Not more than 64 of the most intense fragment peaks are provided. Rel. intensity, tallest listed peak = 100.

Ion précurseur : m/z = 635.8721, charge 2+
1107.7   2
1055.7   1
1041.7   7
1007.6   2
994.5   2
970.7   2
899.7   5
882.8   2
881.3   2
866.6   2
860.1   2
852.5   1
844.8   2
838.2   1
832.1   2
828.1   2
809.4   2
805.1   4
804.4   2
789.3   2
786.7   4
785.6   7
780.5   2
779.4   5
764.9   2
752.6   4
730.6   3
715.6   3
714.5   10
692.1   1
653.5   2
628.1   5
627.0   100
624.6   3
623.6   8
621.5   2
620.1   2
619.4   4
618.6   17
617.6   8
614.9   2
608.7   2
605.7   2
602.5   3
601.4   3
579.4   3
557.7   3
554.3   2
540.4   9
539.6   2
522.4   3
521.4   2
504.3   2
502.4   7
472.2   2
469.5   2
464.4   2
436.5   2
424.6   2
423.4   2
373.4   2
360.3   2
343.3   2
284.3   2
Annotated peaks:
  373.4 y3
  502.4 y4
  601.4 y5
  714.5 y6
  785.6 y7
  899.7 y8
  1041.7 y10
  521.4 y10^2
  540.4 b6-NH3
  653.5 b7-NH3
  627.0 precursor-H2O^2
  715.6 y6 M+1
  786.7 y7 M+1
Match: QTAANALVEILK
Probability correct: 0.99
Other contenders: -
Modifications: none
Elemental formula: C56H99N15O18
Theoretical neutral mass: 1269.7293 Da
Precursor mass error: +0.3 ppm
Share of listed intensity explained: 53%
Bonds covered: 7 of 11
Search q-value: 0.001
Neutral mass: 1269.730 Da
Stretches of unproven order: Q1-T2, I10-K12

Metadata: Species in the dataset: Bathymodiolus thermophilus and Bathymodiolus azoricus. Proteins were proteolysed with trypsin. Fragment m/z values are accurate only to about 0.5.